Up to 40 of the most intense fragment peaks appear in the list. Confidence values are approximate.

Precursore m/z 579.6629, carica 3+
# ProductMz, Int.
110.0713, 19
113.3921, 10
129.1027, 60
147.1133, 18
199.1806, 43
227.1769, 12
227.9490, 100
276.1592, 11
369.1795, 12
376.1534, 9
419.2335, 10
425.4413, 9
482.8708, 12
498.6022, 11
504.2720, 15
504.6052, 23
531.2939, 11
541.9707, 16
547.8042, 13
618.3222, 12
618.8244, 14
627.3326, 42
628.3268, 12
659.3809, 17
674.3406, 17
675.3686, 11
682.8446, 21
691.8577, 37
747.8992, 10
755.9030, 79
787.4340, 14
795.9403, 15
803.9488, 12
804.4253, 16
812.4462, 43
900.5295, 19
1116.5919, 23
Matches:
1. LLKEHSELQNRLEK: 99%
Modifications: none
Formula: C75H129N23O24
Precursor error: +5.1 ppm
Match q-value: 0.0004
Stretches of unproven order: S6-E7, N10-L12
Assignments: y1 147.1133, y2 276.1592, y5 659.3809, y6 787.4340, y7 900.5295, y9 1116.5919, y10(2+) 627.3326, y11(2+) 691.8577, y12(2+) 755.9030, y12(3+) 504.2720, y13(2+) 812.4462, y13(3+) 541.9707, b2 227.1769, b7(2+) 419.2335, b13(2+) 795.9403, y1-H2O 129.1027, y10-H2O(2+) 618.3222, y10-NH3(2+) 618.8244, y11-H2O(2+) 682.8446, b9-NH3(2+) 531.2939, a2 199.1806, Imm-H 110.0713, y12(3+)+i 504.6052

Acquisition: The study covers Mus musculus and Heterocephalus glaber. Sample details: extract: in-gel tryptic digest. Digestion: trypsin. Note that the data were acquired on Orbitrap Exploris 480 with HCD fragmentation.